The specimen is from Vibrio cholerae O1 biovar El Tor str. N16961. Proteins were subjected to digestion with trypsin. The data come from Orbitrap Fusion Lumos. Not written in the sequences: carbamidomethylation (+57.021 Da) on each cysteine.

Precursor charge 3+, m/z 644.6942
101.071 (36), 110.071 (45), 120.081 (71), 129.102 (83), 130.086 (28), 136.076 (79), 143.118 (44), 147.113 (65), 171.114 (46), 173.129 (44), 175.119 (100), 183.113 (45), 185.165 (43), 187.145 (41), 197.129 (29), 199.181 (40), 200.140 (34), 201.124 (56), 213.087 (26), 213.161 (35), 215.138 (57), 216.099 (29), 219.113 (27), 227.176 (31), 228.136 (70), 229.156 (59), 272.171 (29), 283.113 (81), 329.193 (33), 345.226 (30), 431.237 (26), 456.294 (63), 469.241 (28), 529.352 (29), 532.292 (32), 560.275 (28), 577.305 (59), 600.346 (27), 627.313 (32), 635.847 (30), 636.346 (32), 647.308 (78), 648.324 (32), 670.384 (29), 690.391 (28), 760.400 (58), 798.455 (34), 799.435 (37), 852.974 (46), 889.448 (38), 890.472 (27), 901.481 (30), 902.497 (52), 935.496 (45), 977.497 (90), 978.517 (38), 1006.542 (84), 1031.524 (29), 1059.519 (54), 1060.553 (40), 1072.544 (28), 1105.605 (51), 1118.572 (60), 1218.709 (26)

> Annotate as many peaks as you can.
- 175.119: y1 +R
- 272.171: y2 +P
- 456.294: y4 +LA
- 798.455: y7 +NID
- 935.496: y8 +H
- 1006.542: y9 +A
- 1105.605: y10 +V
- 1218.709: y11 +L
- 852.974: y16++
- 228.136: b2 +LN
- 901.481: y17-NH3++
- 200.140: a2
- 101.071: immonium Q
- 110.071: immonium H

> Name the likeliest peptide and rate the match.
LNSGQTLLVAHNIDLAPR - 99%

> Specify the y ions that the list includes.
y1, y2, y4, y7, y8, y9, y10, y11 and y16.